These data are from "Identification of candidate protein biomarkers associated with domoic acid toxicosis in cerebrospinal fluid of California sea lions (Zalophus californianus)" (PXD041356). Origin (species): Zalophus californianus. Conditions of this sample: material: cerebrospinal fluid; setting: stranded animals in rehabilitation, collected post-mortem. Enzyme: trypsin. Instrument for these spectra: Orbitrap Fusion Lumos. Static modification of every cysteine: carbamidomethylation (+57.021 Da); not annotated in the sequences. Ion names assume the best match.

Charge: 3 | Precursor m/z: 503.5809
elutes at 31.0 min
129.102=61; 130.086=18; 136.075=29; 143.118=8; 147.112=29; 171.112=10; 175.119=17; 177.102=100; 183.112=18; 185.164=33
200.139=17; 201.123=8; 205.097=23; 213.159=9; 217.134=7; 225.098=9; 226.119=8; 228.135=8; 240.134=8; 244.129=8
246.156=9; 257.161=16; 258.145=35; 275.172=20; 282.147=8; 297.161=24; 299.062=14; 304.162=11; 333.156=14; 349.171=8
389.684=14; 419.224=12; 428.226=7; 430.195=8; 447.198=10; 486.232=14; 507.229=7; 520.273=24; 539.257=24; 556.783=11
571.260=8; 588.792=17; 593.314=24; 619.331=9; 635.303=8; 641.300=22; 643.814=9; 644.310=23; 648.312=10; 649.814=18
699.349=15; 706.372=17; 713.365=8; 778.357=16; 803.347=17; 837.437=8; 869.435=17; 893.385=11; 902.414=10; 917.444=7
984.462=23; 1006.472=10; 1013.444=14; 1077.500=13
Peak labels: y1 +K at 147.11; y2 +Q at 275.17; y5 +HND at 641.30; y6 +H at 778.36; y6^2 at 389.68; y7 +D at 893.39; y7^2 at 447.20; y8 +L at 1006.47; y9 +A at 1077.50; y9^2 at 539.26; y10^2 +V at 588.79; b2 +GF at 205.10; b3 +Q at 333.16; y1-H2O at 129.10; y1-NH3 at 130.09; y2-H2O at 257.16; y2-NH3 at 258.15; y11-H2O^2 at 643.81; y11-NH3^2 at 644.31; b5-NH3 at 486.23; b7-H2O at 713.37; a2 at 177.10; int VA-CO at 143.12; int VA at 171.11; int QV-CO at 200.14; int QV at 228.14
Candidates, best first:
1. GFQVALDHHNDQK (very strong, 99%)
Calculated mass: 1507.7168 Da | Explained intensity: 52% | Backbone bonds with an ion: 9 of 12 | Protein's organism: Zalophus californianus | Residues the ladder does not order: G1-F2, H9-D11
Likely co-fragmented peptide: IVADKDYSVTANSK, charge 3, m/z 504.27; its peaks: b2 at 213.16; y4 at 419.22; y5 at 520.27; y7 at 706.37; y8 at 869.44; y9 at 984.46